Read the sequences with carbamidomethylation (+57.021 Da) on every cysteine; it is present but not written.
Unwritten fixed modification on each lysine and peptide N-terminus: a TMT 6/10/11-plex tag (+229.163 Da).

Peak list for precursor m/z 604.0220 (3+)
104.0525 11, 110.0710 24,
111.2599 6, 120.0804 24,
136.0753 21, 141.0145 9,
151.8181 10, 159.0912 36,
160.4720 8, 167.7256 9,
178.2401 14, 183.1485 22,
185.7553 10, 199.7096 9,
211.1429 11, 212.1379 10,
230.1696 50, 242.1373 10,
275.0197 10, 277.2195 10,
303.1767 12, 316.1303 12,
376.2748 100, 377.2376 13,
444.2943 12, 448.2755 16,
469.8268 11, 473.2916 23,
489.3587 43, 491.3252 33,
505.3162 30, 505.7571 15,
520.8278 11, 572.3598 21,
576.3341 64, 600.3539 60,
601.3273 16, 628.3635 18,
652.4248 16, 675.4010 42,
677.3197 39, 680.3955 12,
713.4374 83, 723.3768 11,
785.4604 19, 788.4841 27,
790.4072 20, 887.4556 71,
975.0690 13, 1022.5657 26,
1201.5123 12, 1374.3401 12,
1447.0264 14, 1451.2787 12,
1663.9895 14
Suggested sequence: FAQVLPDGTYLK
Probability: 0.99
Precursor mass error: -0.0 ppm
Bond coverage: 8 of 11
Protein match: Acyl-coenzyme A oxidase (ACOX2, A0ABI7YSE2)
Protein positions: 271-282
Fragment matches: 376.2748 (y_1) | 489.3587 (y_2) | 652.4248 (y_3) | 1022.5657 (y_7) | 377.2376 (b_1) | 448.2755 (b_2) | 576.3341 (b_3) | 675.4010 (b_4) | 788.4841 (b_5) | 120.0804 (imm F) | 136.0753 (imm Y) | 230.1696 (cleaved tag)

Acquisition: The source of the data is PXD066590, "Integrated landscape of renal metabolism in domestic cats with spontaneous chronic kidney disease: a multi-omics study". Taxon: Felis catus. Experimental condition: material: kidney medulla. Enzyme used for proteolysis: trypsin. The mass spectrometer used for acquisition was Orbitrap Fusion Lumos.